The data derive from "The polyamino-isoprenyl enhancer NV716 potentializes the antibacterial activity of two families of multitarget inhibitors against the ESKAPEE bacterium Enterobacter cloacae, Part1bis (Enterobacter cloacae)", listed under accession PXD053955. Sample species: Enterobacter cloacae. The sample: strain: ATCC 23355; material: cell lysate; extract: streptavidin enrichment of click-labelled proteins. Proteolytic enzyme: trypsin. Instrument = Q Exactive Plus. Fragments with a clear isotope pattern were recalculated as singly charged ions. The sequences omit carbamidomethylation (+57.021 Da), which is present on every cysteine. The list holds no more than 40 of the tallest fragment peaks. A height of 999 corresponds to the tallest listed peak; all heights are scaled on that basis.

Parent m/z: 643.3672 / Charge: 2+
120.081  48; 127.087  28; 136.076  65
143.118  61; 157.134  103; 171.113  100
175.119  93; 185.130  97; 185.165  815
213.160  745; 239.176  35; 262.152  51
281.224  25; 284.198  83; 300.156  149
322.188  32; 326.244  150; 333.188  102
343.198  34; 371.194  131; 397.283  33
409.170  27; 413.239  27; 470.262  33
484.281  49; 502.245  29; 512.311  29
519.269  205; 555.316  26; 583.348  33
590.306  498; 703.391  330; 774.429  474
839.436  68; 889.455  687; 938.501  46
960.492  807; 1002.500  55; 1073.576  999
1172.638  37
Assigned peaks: 157.134 is internal-LA-CO; 175.119 is y1; 185.130 is internal-LA; 185.165 is a2; 213.160 is b2; 262.152 is y2; 284.198 is internal-VLA; 300.156 is internal-LAD; 326.244 is b3; 333.188 is y3; 371.194 is internal-LADA; 397.283 is b4; 502.245 is y4-NH3; 512.311 is b5; 519.269 is y4; 583.348 is b6; 590.306 is y5; 703.391 is y6; 774.429 is y7; 889.455 is y8; 960.492 is y9; 1073.576 is y10; 1172.638 is y11
Peptide: LVLADAIAWASR
Conf.: secure, 99%
Also possible: nothing close
Mods: none | Calculated mass: 1284.7190 Da | Intensity explained: 90% | Backbone bonds with an ion: 11 of 11 | Source protein: Leucyl aminopeptidase family protein (HWQ14_11430, A0A7H8UKQ6) | Species: Enterobacter cloacae | Neutral mass: 1284.720 Da | Order not fixed by the main ion series: none